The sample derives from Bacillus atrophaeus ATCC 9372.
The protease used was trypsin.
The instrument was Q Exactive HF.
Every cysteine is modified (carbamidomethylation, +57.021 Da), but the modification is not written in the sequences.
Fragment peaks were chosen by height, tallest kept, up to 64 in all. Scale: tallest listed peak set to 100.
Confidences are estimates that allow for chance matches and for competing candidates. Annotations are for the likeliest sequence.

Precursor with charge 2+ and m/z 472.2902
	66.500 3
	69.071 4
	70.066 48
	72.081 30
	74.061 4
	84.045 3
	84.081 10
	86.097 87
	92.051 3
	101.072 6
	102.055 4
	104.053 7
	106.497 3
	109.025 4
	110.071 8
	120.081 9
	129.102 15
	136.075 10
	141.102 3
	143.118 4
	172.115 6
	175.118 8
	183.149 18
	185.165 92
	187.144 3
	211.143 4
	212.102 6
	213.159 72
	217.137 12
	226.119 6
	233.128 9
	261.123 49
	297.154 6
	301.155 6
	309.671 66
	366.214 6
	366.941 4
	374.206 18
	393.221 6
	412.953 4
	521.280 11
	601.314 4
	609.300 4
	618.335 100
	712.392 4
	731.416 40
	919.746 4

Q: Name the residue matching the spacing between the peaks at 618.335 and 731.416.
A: The interval measures 113.081 and matches leucine or isoleucine (L/I), residue mass 113.084.

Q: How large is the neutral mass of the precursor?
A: The neutral mass is 942.566 Da, from (m/z − 1.00728) × 2.

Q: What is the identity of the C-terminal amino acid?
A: Arginine (R)

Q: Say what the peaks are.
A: 175.118 -> y1, 393.221 -> y3, 521.280 -> y4, 618.335 -> y5, 309.671 -> y5^2, 731.416 -> y6, 366.214 -> y6^2, 213.159 -> b2, 601.314 -> y5-17, 301.155 -> y5-17^2, 185.165 -> a2, 183.149 -> int(LP-28), 211.143 -> int(LP), 226.119 -> int(PQ), 297.154 -> int(PQA), 70.066 -> imm(P), 72.081 -> imm(V), 84.045 -> imm(Q-17), 86.097 -> imm(L/I), 101.072 -> imm(Q), 120.081 -> imm(F)

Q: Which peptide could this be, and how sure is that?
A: VILPQAFR
How sure: near certain, 99%

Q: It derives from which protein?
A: Cystine ABC transporter (Permease) (BATR1942_20475, A0ABN3ZG70), residues 149 to 156.